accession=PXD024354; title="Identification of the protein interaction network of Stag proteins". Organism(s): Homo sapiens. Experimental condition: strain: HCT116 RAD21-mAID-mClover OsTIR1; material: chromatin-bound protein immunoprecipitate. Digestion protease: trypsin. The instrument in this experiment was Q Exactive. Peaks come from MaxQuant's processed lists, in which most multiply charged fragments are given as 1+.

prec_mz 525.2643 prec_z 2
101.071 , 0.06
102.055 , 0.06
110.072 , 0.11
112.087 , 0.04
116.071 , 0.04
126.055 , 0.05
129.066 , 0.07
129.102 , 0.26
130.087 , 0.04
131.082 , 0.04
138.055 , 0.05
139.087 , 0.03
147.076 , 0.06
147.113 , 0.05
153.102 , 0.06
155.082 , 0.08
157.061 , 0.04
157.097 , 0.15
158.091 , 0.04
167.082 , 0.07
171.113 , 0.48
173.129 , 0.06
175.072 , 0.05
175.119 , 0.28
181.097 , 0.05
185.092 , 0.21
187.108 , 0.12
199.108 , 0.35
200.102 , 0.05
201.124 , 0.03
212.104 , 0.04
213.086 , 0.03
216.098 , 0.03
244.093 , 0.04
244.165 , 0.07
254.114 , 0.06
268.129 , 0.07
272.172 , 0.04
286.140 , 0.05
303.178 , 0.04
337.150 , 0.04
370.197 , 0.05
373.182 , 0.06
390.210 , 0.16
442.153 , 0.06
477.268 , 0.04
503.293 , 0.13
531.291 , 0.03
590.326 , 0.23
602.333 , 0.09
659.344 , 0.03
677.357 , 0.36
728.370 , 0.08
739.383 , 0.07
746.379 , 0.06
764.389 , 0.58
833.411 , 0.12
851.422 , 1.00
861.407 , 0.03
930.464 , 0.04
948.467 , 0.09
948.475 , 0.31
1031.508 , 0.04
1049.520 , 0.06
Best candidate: TPSSSSLSQR
Reliability: 99%
Modified residues: none | Chemical formula: C41H72N14O18 | Bonds covered: 9 of 9 | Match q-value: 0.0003 | Protein match: Rac GTPase-activating protein 1 (RACGAP1, Q9H0H5) | Protein's organism: Homo sapiens | Observed mass: 1048.514 Da | Stretches of unproven order: none
Labelled peaks:
y_1: 175.119
y_2: 303.178
y_3: 390.210
y_4: 503.293
y_5: 590.326
y_6: 677.357
y_7: 764.389
y_8: 851.422
y_9: 948.475
b_2: 199.108
b_3: 286.140
y_1-17: 158.091
y_3-17: 373.182
y_6-18: 659.344
y_7-18: 746.379
y_8-18: 833.411
y_9-18: 930.464
b_2-18: 181.097
b_3-18: 268.129
a_2: 171.113
prec: 1049.520
internal SS-28: 147.076
internal SS-18: 157.061
internal PS-28: 157.097
internal PS-18: 167.082
internal SL-28: 173.129
internal SS: 175.072
internal PS: 185.092
internal SL: 201.124
internal SQ: 216.098
imm. Q: 101.071
imm. R-17: 112.087